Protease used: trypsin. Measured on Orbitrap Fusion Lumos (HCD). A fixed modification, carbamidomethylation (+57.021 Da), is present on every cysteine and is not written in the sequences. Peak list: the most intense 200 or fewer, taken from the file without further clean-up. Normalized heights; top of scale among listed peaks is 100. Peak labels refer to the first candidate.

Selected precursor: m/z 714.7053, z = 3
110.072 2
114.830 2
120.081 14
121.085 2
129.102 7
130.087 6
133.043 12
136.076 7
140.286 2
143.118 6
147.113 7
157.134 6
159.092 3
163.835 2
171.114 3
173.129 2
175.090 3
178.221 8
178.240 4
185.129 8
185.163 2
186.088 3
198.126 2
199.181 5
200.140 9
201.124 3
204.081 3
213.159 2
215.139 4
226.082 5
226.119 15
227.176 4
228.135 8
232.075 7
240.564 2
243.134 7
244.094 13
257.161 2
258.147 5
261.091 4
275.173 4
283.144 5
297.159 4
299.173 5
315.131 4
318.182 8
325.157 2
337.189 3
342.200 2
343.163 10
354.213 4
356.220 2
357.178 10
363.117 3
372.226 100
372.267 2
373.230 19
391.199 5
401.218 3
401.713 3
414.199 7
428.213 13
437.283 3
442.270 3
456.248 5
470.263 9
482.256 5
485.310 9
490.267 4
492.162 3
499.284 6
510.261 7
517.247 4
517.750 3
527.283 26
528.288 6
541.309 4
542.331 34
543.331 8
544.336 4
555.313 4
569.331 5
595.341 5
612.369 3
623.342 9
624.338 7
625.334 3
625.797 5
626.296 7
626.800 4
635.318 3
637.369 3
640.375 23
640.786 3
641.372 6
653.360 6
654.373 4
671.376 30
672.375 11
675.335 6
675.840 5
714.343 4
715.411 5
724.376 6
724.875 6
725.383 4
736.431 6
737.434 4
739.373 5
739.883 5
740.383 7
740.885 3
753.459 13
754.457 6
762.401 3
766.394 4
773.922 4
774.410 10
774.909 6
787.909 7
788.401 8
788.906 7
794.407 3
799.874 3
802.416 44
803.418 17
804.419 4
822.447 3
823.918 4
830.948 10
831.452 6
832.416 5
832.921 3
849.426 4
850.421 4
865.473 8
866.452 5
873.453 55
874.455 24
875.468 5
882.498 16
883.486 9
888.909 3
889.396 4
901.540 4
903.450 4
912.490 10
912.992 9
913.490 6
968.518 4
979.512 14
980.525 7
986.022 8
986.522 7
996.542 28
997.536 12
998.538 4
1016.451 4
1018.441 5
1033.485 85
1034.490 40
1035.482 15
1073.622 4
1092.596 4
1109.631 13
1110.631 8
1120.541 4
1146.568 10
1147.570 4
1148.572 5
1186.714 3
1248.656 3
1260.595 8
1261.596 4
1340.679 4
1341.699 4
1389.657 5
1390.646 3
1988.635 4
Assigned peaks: 129.102: y1-18 | 130.087: y1-17 | 133.043: immonium C(cam) | 143.118: int(GL-28) | 147.113: y1 | 157.134: a2 | 171.114: int(GL) | 185.129: b2 | 186.088: int(AN) | 198.126: int(PQ-28) | 199.181: int(LL-28) | 200.140: int(NI-28) | 204.081: int(CA-28) | 213.159: int(VL) | 215.139: int(LE-28) | 226.082: int(NE-18) | 226.119: int(PQ) | 227.176: int(LL) | 228.135: int(NI) | 232.075: int(CA) | 243.134: int(LE) | 244.094: int(NE) | 257.161: y2-18 | 258.147: y2-17 | 261.091: int(ME) | 275.173: y2 | 299.173: b3 | 315.131: int(ANE) | 343.163: int(NEV) | 354.213: y3-18 | 356.220: int(LLE) | 357.178: int(LEN) | 363.117: int(CAM) | 372.226: y3 | 373.230: y3 M+1 | 401.713: y7^2+ | 414.199: int(ANEV) | 428.213: b4 | 456.248: int(NEVL) | 470.263: int(LLEN) | 485.310: y4 | 492.162: int(CAME) | 510.261: b5-17 | 517.247: y9^2+ | 517.750: y9^2+ M+1 | 527.283: b5 | 528.288: b5 M+1 | 542.331: y5 | 543.331: y5 M+1 | 544.336: y5 M+2 | 623.342: b6-17 | 640.375: b6 | 653.360: y6-18 | 671.376: y6 | 672.375: y6 M+1 | 736.431: b7-17 | 737.434: b7-17 M+1 | 753.459: b7 | 754.457: b7 M+1 | 802.416: y7 | 803.418: y7 M+1 | 804.419: y7 M+2 | 865.473: b8-17 | 873.453: y8 | 874.455: y8 M+1 | 882.498: b8 | 979.512: b9-17 | 996.542: b9 | 1016.451: y9-17 | 1033.485: y9 | 1034.490: y9 M+1 | 1092.596: b10-17 | 1109.631: b10 | 1110.631: b10 M+1 | 1146.568: y10 | 1147.570: y10 M+1 | 1148.572: y10 M+2 | 1340.679: b12 | 1389.657: y12
Proposed peptide: LANEVLLENICAMEGLPQK (confidence 99%)
Elemental formula: C92H156N24O30S2
Precursor error: +3.7 ppm
Matched intensity: 66%
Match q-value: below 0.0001